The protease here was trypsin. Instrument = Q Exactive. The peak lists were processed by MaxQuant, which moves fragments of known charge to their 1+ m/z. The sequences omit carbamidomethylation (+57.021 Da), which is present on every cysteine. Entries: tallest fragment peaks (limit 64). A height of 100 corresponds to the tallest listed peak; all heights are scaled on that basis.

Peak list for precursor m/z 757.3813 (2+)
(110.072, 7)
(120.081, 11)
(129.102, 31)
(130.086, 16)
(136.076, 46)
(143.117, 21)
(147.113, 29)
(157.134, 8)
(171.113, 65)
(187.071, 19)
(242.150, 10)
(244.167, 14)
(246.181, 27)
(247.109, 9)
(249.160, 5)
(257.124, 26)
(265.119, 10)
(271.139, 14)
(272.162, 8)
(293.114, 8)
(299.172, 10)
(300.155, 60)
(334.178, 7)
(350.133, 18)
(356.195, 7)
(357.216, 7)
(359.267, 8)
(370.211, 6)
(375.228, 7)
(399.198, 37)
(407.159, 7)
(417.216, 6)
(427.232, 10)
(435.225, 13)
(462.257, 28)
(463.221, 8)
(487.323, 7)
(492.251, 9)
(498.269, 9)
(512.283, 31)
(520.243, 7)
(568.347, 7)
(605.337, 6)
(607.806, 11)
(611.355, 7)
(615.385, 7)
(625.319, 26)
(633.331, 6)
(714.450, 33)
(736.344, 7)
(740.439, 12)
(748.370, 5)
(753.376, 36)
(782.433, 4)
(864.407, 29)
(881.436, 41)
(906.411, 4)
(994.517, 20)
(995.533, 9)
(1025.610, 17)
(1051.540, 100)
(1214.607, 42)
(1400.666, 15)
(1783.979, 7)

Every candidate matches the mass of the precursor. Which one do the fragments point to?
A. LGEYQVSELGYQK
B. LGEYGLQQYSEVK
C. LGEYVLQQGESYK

Selected: B, LGEYGLQQYSEVK. b and y ions matched: 9 for A, 17 for B and 8 for C.

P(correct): 0.99
Fragment matches:
* 129.102 = y1-H2O
* 130.086 = y1-NH3
* 136.076 = imm(Y)
* 143.117 = a2
* 147.113 = y1
* 171.113 = b2
* 187.071 = internal GE
* 242.150 = internal LQ
* 246.181 = y2
* 257.124 = internal QQ
* 265.119 = internal EY-CO
* 272.162 = a3
* 293.114 = internal EY
* 299.172 = internal GLQ
* 300.155 = b3
* 334.178 = internal YGL
* 350.133 = internal GEY
* 357.216 = y3-H2O
* 370.211 = internal LQQ
* 375.228 = y3
* 407.159 = internal GEYG
* 427.232 = internal GLQQ
* 435.225 = a4
* 462.257 = y4
* 463.221 = b4
* 520.243 = b5
* 607.806 = y10²⁺
* 625.319 = y5
* 633.331 = b6
* 736.344 = y6-NH3
* 748.370 = parent-H2O²⁺
* 753.376 = y6
* 864.407 = y7-NH3
* 881.436 = y7
* 994.517 = y8
* 1051.540 = y9
* 1214.607 = y10
* 1400.666 = y12